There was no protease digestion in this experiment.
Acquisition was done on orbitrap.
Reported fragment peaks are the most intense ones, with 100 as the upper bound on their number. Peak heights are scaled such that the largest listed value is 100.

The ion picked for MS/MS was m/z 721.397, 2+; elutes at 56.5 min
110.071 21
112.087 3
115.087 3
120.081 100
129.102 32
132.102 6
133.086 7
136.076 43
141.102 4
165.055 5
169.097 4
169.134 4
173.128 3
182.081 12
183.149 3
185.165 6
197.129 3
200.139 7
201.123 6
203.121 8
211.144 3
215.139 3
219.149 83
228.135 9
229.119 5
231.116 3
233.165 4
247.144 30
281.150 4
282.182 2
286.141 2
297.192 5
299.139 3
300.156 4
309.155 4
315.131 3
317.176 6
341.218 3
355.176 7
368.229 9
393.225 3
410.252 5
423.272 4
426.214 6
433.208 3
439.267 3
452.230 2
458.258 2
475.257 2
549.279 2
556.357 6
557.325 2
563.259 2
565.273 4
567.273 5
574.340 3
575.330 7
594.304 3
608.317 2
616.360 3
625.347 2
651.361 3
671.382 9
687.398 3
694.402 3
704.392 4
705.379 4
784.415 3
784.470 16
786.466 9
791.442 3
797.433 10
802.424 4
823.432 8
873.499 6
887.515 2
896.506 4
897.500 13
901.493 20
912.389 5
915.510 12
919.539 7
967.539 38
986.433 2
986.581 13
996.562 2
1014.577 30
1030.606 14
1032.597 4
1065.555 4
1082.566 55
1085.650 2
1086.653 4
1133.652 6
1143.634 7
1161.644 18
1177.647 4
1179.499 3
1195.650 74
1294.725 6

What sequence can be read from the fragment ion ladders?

In neutral form, the 2+ precursor at m/z 721.397 has a mass of 1440.779 Da.

The y series is read from the C-terminus and starts from water plus a proton (19.018):
y1 182.081: +163.063 = Y
y2 281.150: +99.069 = V
y ion 797.433: +516.283 = an unassigned stretch
y ion 896.506: +99.073 = V
y ion 967.539: +71.033 = A
y ion 1082.566: +115.027 = D
y ion 1195.650: +113.084 = L/I
y ion 1294.725: +99.075 = V
MH+ minus the last y ion: 147.06 = F

b-ion ladder, read starting at the N-terminus, from a single proton (1.007):
b2 247.144: +246.137 = possibly F + V (order not shown)
b4 475.257: +228.113 = possibly D + L/I, or E + V, or M + P (order not shown)
b ion 1030.606: +555.349 = an unassigned stretch
b ion 1161.644: +131.038 = M
Gap from the last b ion to MH+ - H2O: 262.13 = possibly V + Y (order not shown)

b 1030.606 plus y 797.433 differs from the neutral mass plus two protons by 385.24 = an unassigned stretch

Reading, N- to C-terminus: FVLDAV{385.24}MVY (unresolved stretches are given as masses). L = Leu or Ile.

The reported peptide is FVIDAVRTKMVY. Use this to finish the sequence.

The gap of 385.24 is RTK, calculated 385.244.
Its calculated mass is 1440.780 Da, and the precursor gives 1440.779.

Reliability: 99%
What each peak is: 112.087 imm(R-NH3), 120.081 imm(F), 136.076 imm(Y), 182.081 y1+, 201.123 int ID-CO, 203.121 int MV-CO, 219.149 a2+, 229.119 int ID, 231.116 int MV, 247.144 b2+, 281.150 y2+, 286.141 int DAV, 300.156 int IDA, 475.257 b4+, 797.433 y6+, 896.506 y7+, 967.539 y8+, 1030.606 b9+, 1082.566 y9+, 1133.652 a10+, 1143.634 b10-H2O+, 1161.644 b10+, 1177.647 y10-H2O+, 1195.650 y10+, 1294.725 y11+